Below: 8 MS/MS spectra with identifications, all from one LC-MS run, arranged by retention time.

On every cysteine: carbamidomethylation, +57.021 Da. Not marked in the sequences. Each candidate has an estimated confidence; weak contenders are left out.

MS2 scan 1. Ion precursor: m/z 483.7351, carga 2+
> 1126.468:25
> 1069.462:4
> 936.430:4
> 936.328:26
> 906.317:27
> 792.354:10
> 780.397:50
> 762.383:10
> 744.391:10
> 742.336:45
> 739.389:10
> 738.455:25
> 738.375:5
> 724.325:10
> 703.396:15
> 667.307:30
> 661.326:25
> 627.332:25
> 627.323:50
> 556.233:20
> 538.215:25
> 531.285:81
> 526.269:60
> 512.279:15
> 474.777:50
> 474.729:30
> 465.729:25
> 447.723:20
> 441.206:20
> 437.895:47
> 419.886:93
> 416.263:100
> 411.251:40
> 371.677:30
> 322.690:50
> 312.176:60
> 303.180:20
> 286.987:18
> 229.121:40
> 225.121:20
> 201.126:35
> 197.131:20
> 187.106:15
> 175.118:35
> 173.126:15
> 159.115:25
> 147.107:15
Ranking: {"(pyro)-QLDTDVHR": "99%"}
Precursor mass error: -1.0 ppm | Share of listed intensity explained: 33% | Residues whose order the peaks leave open: Q1-L2
Marked peaks:
- 175.118: y1
- 197.131: a2
- 225.121: b2
- 312.176: y2
- 371.677: y6(2+)
- 411.251: y3
- 441.206: b4
- 474.729: p-H2O(2+)
- 526.269: y4
- 538.215: b5-H2O
- 556.233: b5
- 627.323: y5
- 724.325: y6-H2O
- 742.336: y6
- 792.354: b7

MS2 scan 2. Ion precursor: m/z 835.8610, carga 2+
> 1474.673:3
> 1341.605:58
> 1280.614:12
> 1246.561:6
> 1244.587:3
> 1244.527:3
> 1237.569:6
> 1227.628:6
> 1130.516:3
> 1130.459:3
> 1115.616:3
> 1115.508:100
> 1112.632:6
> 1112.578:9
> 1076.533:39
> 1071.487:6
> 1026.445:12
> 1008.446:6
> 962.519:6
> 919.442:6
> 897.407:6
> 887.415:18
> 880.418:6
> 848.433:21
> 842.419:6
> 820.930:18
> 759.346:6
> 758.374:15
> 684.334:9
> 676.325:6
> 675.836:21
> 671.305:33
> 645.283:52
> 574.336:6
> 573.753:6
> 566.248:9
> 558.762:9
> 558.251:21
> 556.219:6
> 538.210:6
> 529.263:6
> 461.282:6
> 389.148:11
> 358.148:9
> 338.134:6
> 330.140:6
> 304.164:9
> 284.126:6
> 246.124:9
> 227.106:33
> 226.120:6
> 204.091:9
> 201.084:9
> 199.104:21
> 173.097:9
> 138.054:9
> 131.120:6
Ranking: {"EAEPEPMEIPDEER": "99%"}
Precursor mass error: -4.0 ppm | Share of listed intensity explained: 46% | Residues whose order the peaks leave open: E1-A2, P6-M7, P10-E12, E13-R14
Marked peaks:
- 201.084: b2
- 304.164: y2
- 538.210: b5-H2O
- 556.219: b5
- 558.251: y9(2+)
- 645.283: y5
- 671.305: y11(2+)
- 758.374: y6
- 887.415: y7
- 1008.446: b9-H2O
- 1026.445: b9
- 1115.508: y9
- 1244.527: y10
- 1341.605: y11

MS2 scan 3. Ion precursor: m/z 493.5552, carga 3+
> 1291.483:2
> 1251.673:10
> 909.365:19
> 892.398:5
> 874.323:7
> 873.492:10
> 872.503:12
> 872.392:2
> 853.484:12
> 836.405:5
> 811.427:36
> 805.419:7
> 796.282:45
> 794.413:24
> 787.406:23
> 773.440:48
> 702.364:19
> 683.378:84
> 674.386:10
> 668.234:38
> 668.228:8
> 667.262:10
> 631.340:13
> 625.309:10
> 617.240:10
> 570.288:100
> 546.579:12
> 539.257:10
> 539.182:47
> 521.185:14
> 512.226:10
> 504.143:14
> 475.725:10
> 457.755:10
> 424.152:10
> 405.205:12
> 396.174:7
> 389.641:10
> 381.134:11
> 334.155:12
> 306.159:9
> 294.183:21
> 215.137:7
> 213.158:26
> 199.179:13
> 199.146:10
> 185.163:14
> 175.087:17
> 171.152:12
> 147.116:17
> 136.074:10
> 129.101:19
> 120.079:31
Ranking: {"GHDNDEQLFEFK": "99%"}
Precursor mass error: -2.4 ppm | Share of listed intensity explained: 49% | Residues whose order the peaks leave open: G1-N4, F9-E10, F11-K12
Marked peaks:
- 120.079: imm(F)
- 129.101: y1-H2O
- 294.183: y2
- 389.641: b7-H2O(2+)
- 405.205: y3-H2O
- 424.152: b4
- 539.182: b5
- 570.288: y4
- 668.228: b6
- 683.378: y5
- 794.413: y6-NH3
- 796.282: b7
- 811.427: y6
- 909.365: b8

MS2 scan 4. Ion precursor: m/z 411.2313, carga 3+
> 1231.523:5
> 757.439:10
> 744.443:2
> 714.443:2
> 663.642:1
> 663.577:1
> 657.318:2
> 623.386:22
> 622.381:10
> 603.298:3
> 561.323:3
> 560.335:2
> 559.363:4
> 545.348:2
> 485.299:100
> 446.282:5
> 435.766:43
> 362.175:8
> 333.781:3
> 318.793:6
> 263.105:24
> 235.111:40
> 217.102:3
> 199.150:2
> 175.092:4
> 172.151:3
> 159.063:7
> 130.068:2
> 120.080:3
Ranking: {"DFVLSLERPR": "90%"}
Precursor mass error: -0.0 ppm | Share of listed intensity explained: 71% | Residues whose order the peaks leave open: D1-F2, S5-R10
Marked peaks:
- 120.080: imm(F)
- 235.111: a2
- 263.105: b2
- 362.175: b3
- 435.766: y7(2+)
- 485.299: y8(2+)
- 757.439: y6

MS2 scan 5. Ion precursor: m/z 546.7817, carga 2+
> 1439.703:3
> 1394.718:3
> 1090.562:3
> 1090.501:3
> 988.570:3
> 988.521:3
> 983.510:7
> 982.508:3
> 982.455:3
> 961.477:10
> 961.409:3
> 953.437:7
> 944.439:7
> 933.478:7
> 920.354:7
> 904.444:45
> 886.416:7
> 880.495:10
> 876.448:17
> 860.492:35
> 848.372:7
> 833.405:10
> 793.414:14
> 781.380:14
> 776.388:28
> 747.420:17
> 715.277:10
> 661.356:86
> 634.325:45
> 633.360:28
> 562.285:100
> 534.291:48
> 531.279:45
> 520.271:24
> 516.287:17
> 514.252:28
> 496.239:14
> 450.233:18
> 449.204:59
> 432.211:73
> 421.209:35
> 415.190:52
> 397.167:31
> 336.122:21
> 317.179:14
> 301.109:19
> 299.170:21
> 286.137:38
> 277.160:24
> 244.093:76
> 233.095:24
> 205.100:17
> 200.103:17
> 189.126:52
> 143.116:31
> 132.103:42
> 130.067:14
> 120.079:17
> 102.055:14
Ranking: {"LGDYLVDQGL": "99%"}
Precursor mass error: -1.0 ppm | Share of listed intensity explained: 67% | Residues whose order the peaks leave open: L1-D3
Marked peaks:
- 132.103: y1
- 143.116: a2
- 189.126: y2
- 244.093: internal DQ
- 286.137: b3
- 299.170: y3-H2O
- 317.179: y3
- 336.122: internal GDY
- 415.190: y4-NH3
- 421.209: a4
- 432.211: y4
- 449.204: b4
- 514.252: y5-NH3
- 531.279: y5
- 534.291: a5
- 562.285: b5
- 633.360: a6
- 661.356: b6
- 776.388: b7
- 876.448: a8
- 886.416: b8-H2O
- 904.444: b8
- 944.439: b9-NH3
- 961.477: b9

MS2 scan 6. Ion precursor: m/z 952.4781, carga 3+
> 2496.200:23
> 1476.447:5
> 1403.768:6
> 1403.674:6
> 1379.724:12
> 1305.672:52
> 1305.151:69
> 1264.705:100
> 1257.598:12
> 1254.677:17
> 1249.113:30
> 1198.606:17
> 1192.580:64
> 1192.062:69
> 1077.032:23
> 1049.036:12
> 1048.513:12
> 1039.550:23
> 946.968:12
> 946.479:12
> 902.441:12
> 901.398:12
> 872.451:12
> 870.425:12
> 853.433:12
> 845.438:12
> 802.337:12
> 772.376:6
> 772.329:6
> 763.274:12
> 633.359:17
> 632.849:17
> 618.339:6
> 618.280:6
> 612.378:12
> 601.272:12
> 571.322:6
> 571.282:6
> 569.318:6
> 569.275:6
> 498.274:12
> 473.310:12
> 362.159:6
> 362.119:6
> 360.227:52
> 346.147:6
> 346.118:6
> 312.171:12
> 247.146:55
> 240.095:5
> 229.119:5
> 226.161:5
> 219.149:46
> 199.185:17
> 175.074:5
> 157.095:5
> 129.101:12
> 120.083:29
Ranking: {"FVIIDDGWQSVESDPKPDSQNPLLR": "90%"}
Precursor mass error: -0.4 ppm | Share of listed intensity explained: 56% | Residues whose order the peaks leave open: F1-V2, Q9-S13, P15-K16, P17-Q20, N21-R25
Marked peaks:
- 120.083: imm(F)
- 219.149: a2
- 229.119: internal ID
- 247.146: b2
- 360.227: b3
- 473.310: b4
- 612.378: y5
- 632.849: y11(2+)
- 870.425: y23(3+)
- 946.479: b8
- 946.968: y17-NH3(2+)
- 1039.550: y9
- 1048.513: y18(2+)
- 1077.032: y19(2+)
- 1192.062: y21(2+)
- 1264.705: y11
- 1305.151: y23(2+)
- 1379.724: y12
- 2496.200: y22

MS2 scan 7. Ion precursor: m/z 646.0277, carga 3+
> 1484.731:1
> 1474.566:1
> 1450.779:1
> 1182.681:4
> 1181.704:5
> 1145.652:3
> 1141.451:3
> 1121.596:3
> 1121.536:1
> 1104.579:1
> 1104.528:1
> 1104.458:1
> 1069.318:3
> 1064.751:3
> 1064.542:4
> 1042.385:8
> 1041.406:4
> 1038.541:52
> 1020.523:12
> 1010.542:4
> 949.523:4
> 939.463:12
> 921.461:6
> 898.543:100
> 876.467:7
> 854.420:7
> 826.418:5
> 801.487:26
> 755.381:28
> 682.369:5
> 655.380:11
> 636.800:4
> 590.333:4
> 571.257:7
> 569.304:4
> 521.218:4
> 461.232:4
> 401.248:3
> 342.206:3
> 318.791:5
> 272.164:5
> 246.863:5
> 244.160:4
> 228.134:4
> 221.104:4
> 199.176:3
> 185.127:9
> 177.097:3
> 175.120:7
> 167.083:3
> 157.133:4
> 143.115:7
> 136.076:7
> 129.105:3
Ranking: {"LASFQHAPSVPPFLSLPK": "90%"}
Precursor mass error: -0.3 ppm | Share of listed intensity explained: 67% | Residues whose order the peaks leave open: L1-A2, F4-A7, P8-S9, P12-K18
Marked peaks:
- 157.133: a2
- 185.127: b2
- 272.164: b3
- 401.248: y7(2+)
- 461.232: b9-H2O(2+)
- 655.380: internal PPFLSL
- 755.381: b7
- 801.487: y7
- 876.467: y16(2+)
- 898.543: y8
- 921.461: b9-H2O
- 939.463: b9
- 1010.542: a10
- 1020.523: b10-H2O
- 1038.541: b10
- 1181.704: y11

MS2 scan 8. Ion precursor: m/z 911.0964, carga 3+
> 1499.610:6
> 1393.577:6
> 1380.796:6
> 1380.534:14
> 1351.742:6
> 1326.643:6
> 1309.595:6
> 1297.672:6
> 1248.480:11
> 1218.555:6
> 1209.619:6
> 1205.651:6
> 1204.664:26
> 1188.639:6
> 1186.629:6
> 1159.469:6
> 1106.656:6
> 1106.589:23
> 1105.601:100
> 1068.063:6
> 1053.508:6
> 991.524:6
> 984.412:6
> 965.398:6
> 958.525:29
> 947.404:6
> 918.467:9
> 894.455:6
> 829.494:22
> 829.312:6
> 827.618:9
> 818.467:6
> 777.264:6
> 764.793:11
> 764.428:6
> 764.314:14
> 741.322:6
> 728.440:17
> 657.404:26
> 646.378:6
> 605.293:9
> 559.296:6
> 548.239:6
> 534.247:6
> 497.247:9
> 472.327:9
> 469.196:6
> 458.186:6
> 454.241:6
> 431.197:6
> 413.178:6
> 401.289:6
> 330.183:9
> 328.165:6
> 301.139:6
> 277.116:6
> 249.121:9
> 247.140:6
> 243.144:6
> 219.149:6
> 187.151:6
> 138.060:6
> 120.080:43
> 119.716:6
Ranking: {"FSLADAGDGMDDANFVFETANAAILR": "90%"}
Precursor mass error: +2.9 ppm | Share of listed intensity explained: 52% | Residues whose order the peaks leave open: F1-D5, G7-M10, D11-N14, N21-A22, I24-R26
Marked peaks:
- 120.080: imm(F)
- 330.183: b3-H2O
- 401.289: y3
- 472.327: y4
- 534.247: b5
- 605.293: b6
- 657.404: y6
- 728.440: y7
- 829.494: y8
- 947.404: b10-H2O
- 958.525: y9
- 965.398: b10
- 1105.601: y10
- 1204.664: y11
- 1248.480: b13-H2O
- 1351.742: y12
- 1380.534: b14

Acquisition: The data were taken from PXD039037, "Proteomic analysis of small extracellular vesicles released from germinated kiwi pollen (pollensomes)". Taxon: Actinidia chinensis. Extracellular vesicles (pollensomes) were isolated from the medium of kiwi pollen germinated in vitro and profiled by proteomics. The aim was to characterise the vesicle proteome and its markers such as ALIX homolog. EVs pelleted by ultracentrifugation (100000 g) from germination medium, lysed in RIPA, S-trap trypsin digestion, RP-HPLC (C18 microflow) on TripleTOF 6600+, data-dependent acquisition (Top 30). The digest was prepared with trypsin. Mass spectrometer: TripleTOF 6600.